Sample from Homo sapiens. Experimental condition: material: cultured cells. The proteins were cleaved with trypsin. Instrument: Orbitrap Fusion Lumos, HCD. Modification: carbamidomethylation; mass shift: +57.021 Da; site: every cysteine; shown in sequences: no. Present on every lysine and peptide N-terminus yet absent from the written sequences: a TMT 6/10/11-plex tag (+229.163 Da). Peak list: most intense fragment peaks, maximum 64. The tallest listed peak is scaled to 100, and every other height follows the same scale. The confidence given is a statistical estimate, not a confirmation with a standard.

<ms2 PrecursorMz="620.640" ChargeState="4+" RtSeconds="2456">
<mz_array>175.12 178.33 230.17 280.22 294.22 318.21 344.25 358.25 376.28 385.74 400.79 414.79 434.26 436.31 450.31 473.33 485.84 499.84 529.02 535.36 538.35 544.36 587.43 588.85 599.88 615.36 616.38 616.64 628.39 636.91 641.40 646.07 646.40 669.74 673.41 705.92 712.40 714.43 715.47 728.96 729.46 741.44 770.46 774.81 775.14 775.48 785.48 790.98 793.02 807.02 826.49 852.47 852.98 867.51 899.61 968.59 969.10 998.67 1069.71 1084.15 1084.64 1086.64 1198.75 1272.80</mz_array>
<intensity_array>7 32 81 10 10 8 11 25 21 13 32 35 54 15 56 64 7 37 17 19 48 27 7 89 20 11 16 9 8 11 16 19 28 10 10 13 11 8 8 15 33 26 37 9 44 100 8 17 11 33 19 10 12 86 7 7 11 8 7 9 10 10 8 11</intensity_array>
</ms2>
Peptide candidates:
- KQLAVAEGKPPEAPK	0.99
Modified residues: only the fixed ones; Chemical formula: C102[13C]16H199N23[15N]4O29; Bonds covered: 14 of 14; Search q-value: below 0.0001; From protein: Methionine--tRNA ligase, cytoplasmic (MARS1, P56192); Protein's organism: Homo sapiens
Peak identities:
230.17 tag ion
294.22 b1^2
358.25 b2^2
376.28 y1
385.74 y5^2
414.79 b3^2
434.26 y6^2
450.31 b4^2
473.33 y2
499.84 b5^2
535.36 b6^2
538.35 b9^3
544.36 y3
587.43 b1
599.88 b7^2
616.38 prec-NH3^4
616.64 prec-NH3^4 isotope
628.39 b8^2
641.40 y8^2
646.07 b12^3
646.40 b12^3 isotope
669.74 b13^3
673.41 y4
705.92 y9^2
741.44 y10^2
770.46 y5
790.98 y11^2
807.02 b9^2
826.49 y12^2
867.51 y6
899.61 b4
968.59 b12^2
969.10 b12^2 isotope
998.67 b5
1069.71 b6
1198.75 b7